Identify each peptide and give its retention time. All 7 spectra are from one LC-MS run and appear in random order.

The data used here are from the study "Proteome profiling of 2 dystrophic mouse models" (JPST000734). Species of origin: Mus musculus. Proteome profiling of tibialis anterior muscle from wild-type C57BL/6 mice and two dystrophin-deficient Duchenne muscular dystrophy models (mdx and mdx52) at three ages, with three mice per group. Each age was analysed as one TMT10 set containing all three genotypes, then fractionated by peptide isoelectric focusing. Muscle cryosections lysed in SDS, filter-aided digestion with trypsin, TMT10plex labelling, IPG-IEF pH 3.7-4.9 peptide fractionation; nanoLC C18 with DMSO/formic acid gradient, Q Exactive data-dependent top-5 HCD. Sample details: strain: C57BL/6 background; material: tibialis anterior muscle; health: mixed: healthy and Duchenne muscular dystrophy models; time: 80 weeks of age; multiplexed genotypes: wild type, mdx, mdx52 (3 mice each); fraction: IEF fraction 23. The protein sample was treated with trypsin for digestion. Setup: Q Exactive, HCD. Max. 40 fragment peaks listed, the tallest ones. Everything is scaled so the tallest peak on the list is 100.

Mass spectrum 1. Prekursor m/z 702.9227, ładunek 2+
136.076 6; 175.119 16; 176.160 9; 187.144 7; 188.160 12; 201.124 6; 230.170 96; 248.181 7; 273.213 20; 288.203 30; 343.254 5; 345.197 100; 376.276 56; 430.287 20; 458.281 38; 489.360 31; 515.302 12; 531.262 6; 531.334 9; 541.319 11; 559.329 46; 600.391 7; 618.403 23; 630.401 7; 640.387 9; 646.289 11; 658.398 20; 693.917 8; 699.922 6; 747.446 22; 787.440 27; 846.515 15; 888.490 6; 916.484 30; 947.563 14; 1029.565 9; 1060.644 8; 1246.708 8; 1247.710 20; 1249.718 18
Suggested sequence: (tmt)-DLTVEELK(tmt) (0.99)
Identified fragments:
136.076 6 n/a; 175.119 16 n/a; 176.160 9 n/a; 187.144 7 n/a; 188.160 12 n/a; 201.124 6 TV internal; 230.170 96 whole tag; 248.181 7 n/a; 273.213 20 n/a; 288.203 30 n/a; 343.254 5 n/a; 345.197 100 b(1)+; 376.276 56 y(1)+; 430.287 20 a(2)+; 458.281 38 b(2)+; 489.360 31 y(2)+; 515.302 12 n/a; 531.262 6 n/a; 531.334 9 a(3)+; 541.319 11 b(3)-H2O+; 559.329 46 b(3)+; 600.391 7 y(3)-H2O+; 618.403 23 y(3)+; 630.401 7 a(4)+; 640.387 9 b(4)-H2O+; 646.289 11 n/a; 658.398 20 b(4)+; 693.917 8 precursor-H2O++; 699.922 6 n/a; 747.446 22 y(4)+; 787.440 27 b(5)+; 846.515 15 y(5)+; 888.490 6 a(6)+; 916.484 30 b(6)+; 947.563 14 y(6)+; 1029.565 9 b(7)+; 1060.644 8 y(7)+; 1246.708 8 n/a; 1247.710 20 n/a; 1249.718 18 n/a
RT: 45.0 min

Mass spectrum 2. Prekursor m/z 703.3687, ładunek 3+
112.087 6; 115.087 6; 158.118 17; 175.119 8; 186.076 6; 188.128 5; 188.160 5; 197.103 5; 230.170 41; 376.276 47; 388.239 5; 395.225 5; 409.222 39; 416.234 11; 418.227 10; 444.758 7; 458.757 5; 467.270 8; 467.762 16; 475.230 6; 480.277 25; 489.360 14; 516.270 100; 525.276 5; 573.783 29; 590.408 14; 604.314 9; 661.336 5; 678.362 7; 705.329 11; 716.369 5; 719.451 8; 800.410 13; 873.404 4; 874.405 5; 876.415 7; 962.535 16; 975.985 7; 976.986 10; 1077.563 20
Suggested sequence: (tmt)-GETSGRVDDNEETIK(tmt) (0.99)
Identified fragments:
112.087 6 Imm-R-NH3; 115.087 6 n/a; 158.118 17 n/a; 175.119 8 n/a; 186.076 6 n/a; 188.128 5 n/a; 188.160 5 n/a; 197.103 5 n/a; 230.170 41 whole tag; 376.276 47 y(1)+; 388.239 5 a(2)+; 395.225 5 n/a; 409.222 39 b(6)++; 416.234 11 b(2)+; 418.227 10 n/a; 444.758 7 n/a; 458.757 5 b(7)++; 467.270 8 n/a; 467.762 16 n/a; 475.230 6 n/a; 480.277 25 n/a; 489.360 14 y(2)+; 516.270 100 b(8)++; 525.276 5 n/a; 573.783 29 b(9)++; 590.408 14 y(3)+; 604.314 9 b(4)+; 661.336 5 b(5)+; 678.362 7 n/a; 705.329 11 n/a; 716.369 5 n/a; 719.451 8 y(4)+; 800.410 13 b(6)-NH3+; 873.404 4 n/a; 874.405 5 n/a; 876.415 7 n/a; 962.535 16 y(6)+; 975.985 7 n/a; 976.986 10 n/a; 1077.563 20 y(7)+
RT: 23.5 min

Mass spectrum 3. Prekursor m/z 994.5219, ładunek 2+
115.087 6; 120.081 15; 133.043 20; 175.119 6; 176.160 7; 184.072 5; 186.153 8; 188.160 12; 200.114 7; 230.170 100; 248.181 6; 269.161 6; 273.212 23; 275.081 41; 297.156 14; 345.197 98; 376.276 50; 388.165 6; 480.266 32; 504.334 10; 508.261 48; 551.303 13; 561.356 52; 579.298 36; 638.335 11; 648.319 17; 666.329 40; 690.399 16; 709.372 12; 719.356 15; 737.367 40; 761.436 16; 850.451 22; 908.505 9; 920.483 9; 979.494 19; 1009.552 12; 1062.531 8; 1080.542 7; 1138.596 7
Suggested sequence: (tmt)-DYASALETFAEGQK(tmt) (0.99)
Identified fragments:
115.087 6 n/a; 120.081 15 Imm-F; 133.043 20 n/a; 175.119 6 n/a; 176.160 7 n/a; 184.072 5 n/a; 186.153 8 n/a; 188.160 12 n/a; 200.114 7 n/a; 230.170 100 whole tag; 248.181 6 n/a; 269.161 6 n/a; 273.212 23 n/a; 275.081 41 n/a; 297.156 14 n/a; 345.197 98 b(1)+; 376.276 50 y(1)+; 388.165 6 n/a; 480.266 32 a(2)+; 504.334 10 y(2)+; 508.261 48 b(2)+; 551.303 13 a(3)+; 561.356 52 y(3)+; 579.298 36 b(3)+; 638.335 11 a(4)+; 648.319 17 b(4)-H2O+; 666.329 40 b(4)+; 690.399 16 y(4)+; 709.372 12 a(5)+; 719.356 15 b(5)-H2O+; 737.367 40 b(5)+; 761.436 16 y(5)+; 850.451 22 b(6)+; 908.505 9 y(6)+; 920.483 9 n/a; 979.494 19 b(7)+; 1009.552 12 y(7)+; 1062.531 8 b(8)-H2O+; 1080.542 7 b(8)+; 1138.596 7 y(8)+
RT: 54.0 min

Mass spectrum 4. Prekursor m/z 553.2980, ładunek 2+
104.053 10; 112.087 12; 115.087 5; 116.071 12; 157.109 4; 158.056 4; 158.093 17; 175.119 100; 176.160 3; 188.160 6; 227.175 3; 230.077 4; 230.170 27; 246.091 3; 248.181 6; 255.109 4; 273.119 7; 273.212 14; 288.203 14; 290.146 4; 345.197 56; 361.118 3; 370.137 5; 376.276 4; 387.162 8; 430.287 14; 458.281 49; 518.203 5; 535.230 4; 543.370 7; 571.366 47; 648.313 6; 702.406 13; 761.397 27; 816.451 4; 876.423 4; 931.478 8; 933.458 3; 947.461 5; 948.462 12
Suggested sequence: (tmt)-DLLMNDR (0.99)
Identified fragments:
104.053 10 Imm-M; 112.087 12 Imm-R-NH3; 115.087 5 n/a; 116.071 12 n/a; 157.109 4 y(1)-H2O+; 158.056 4 n/a; 158.093 17 y(1)-NH3+; 175.119 100 y(1)+; 176.160 3 n/a; 188.160 6 n/a; 227.175 3 LL internal; 230.077 4 ND internal; 230.170 27 whole tag; 246.091 3 MN internal; 248.181 6 n/a; 255.109 4 n/a; 273.119 7 y(2)-NH3+; 273.212 14 n/a; 288.203 14 n/a; 290.146 4 y(2)+; 345.197 56 b(1)+; 361.118 3 MND internal; 370.137 5 n/a; 376.276 4 n/a; 387.162 8 y(3)-NH3+; 430.287 14 a(2)+; 458.281 49 b(2)+; 518.203 5 y(4)-NH3+; 535.230 4 y(4)+; 543.370 7 a(3)+; 571.366 47 b(3)+; 648.313 6 y(5)+; 702.406 13 b(4)+; 761.397 27 y(6)+; 816.451 4 b(5)+; 876.423 4 n/a; 931.478 8 b(6)+; 933.458 3 n/a; 947.461 5 n/a; 948.462 12 n/a
RT: 36.0 min

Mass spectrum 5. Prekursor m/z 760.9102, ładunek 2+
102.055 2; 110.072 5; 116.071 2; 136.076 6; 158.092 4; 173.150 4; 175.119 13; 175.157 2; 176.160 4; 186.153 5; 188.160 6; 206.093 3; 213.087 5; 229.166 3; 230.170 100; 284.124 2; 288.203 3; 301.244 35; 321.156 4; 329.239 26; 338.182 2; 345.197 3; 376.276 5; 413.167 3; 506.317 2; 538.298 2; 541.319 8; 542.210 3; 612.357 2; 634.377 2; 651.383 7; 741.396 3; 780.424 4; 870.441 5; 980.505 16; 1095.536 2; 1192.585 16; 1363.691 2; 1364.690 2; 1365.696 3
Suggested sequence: (tmt)-VPDAEELSLYR (0.99)
Identified fragments:
102.055 2 Imm-E; 110.072 5 n/a; 116.071 2 n/a; 136.076 6 Imm-Y; 158.092 4 y(1)-NH3+; 173.150 4 n/a; 175.119 13 y(1)+; 175.157 2 n/a; 176.160 4 n/a; 186.153 5 n/a; 188.160 6 n/a; 206.093 3 n/a; 213.087 5 PD internal; 229.166 3 n/a; 230.170 100 whole tag; 284.124 2 PDA internal; 288.203 3 n/a; 301.244 35 a(1)+; 321.156 4 y(2)-NH3+; 329.239 26 b(1)+; 338.182 2 y(2)+; 345.197 3 n/a; 376.276 5 n/a; 413.167 3 PDAE internal; 506.317 2 n/a; 538.298 2 y(4)+; 541.319 8 b(3)+; 542.210 3 PDAEE internal; 612.357 2 b(4)+; 634.377 2 n/a; 651.383 7 y(5)+; 741.396 3 b(5)+; 780.424 4 y(6)+; 870.441 5 b(6)+; 980.505 16 y(8)+; 1095.536 2 y(9)+; 1192.585 16 y(10)+; 1363.691 2 n/a; 1364.690 2 n/a; 1365.696 3 n/a
RT: 48.1 min

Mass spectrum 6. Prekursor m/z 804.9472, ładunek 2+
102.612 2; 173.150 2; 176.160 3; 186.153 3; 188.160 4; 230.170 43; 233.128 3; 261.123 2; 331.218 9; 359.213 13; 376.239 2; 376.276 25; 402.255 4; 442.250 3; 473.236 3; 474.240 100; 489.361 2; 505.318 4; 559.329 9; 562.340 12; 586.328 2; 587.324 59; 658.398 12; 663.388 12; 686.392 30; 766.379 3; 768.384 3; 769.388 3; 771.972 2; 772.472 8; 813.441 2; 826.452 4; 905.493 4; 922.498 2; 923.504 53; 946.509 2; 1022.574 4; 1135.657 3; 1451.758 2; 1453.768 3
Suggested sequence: (tmt)-EDLVPYTGEK(tmt) (0.99)
Identified fragments:
102.612 2 n/a; 173.150 2 n/a; 176.160 3 n/a; 186.153 3 n/a; 188.160 4 n/a; 230.170 43 whole tag; 233.128 3 PY-CO internal; 261.123 2 PY internal; 331.218 9 a(1)+; 359.213 13 b(1)+; 376.239 2 n/a; 376.276 25 y(1)+; 402.255 4 n/a; 442.250 3 n/a; 473.236 3 n/a; 474.240 100 b(2)+; 489.361 2 n/a; 505.318 4 y(2)+; 559.329 9 a(3)+; 562.340 12 y(3)+; 586.328 2 n/a; 587.324 59 b(3)+; 658.398 12 a(4)+; 663.388 12 y(4)+; 686.392 30 b(4)+; 766.379 3 n/a; 768.384 3 n/a; 769.388 3 n/a; 771.972 2 n/a; 772.472 8 n/a; 813.441 2 n/a; 826.452 4 y(5)+; 905.493 4 y(6)-H2O+; 922.498 2 n/a; 923.504 53 y(6)+; 946.509 2 b(6)+; 1022.574 4 y(7)+; 1135.657 3 y(8)+; 1451.758 2 n/a; 1453.768 3 n/a
RT: 43.2 min

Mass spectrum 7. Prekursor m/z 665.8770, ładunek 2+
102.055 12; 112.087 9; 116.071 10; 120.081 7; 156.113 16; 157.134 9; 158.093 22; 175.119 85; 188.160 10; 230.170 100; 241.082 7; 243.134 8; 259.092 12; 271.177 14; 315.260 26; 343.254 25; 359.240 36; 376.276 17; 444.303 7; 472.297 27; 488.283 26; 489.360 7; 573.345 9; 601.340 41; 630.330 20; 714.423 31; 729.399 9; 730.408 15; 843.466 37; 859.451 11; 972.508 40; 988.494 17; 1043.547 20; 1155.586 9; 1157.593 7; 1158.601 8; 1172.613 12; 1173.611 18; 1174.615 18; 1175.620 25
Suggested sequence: (tmt)-IEELEEALR (0.99)
Identified fragments:
102.055 12 Imm-E; 112.087 9 Imm-R-NH3; 116.071 10 n/a; 120.081 7 n/a; 156.113 16 n/a; 157.134 9 n/a; 158.093 22 y(1)-NH3+; 175.119 85 y(1)+; 188.160 10 n/a; 230.170 100 whole tag; 241.082 7 EE-H2O internal; 243.134 8 EL internal; 259.092 12 EE internal; 271.177 14 y(2)-NH3+; 315.260 26 a(1)+; 343.254 25 b(1)+; 359.240 36 y(3)+; 376.276 17 n/a; 444.303 7 a(2)+; 472.297 27 b(2)+; 488.283 26 y(4)+; 489.360 7 n/a; 573.345 9 a(3)+; 601.340 41 b(3)+; 630.330 20 n/a; 714.423 31 b(4)+; 729.399 9 n/a; 730.408 15 y(6)+; 843.466 37 b(5)+; 859.451 11 y(7)+; 972.508 40 b(6)+; 988.494 17 y(8)+; 1043.547 20 b(7)+; 1155.586 9 n/a; 1157.593 7 n/a; 1158.601 8 n/a; 1172.613 12 n/a; 1173.611 18 n/a; 1174.615 18 n/a; 1175.620 25 n/a
RT: 53.4 min